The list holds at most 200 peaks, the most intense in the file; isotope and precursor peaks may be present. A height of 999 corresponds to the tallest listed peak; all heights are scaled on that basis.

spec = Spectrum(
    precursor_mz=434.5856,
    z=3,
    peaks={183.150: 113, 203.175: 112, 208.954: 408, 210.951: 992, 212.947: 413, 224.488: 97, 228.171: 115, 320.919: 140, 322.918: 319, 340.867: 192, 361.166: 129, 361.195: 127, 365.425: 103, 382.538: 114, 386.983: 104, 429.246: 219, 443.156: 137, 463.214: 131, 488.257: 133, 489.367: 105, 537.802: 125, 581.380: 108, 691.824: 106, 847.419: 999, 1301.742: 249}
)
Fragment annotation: 228.171 b2, 463.214 y4, 488.257 y9++, 537.802 y10++, 847.419 y8, 1301.742 parent
Sequence: KVVKPSSLNSDK (0.90)
Calculated mass: 1300.7351 Da
Precursor error: -0.1 ppm
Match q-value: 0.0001
From protein: Mediator of RNA polymerase II transcription subunit 17 (SRB4, P32569)
Species: Saccharomyces cerevisiae
Neutral mass: 1300.735 Da

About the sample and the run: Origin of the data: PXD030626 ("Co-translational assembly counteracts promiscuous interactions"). Sampled organism(s): Saccharomyces cerevisiae. Sample details: material: affinity pull-down eluate. The digestion used trypsin. Mass spectrometer used: Orbitrap Fusion Lumos. Multiply charged fragments may be listed at their singly charged m/z, since the data were charge-deconvoluted.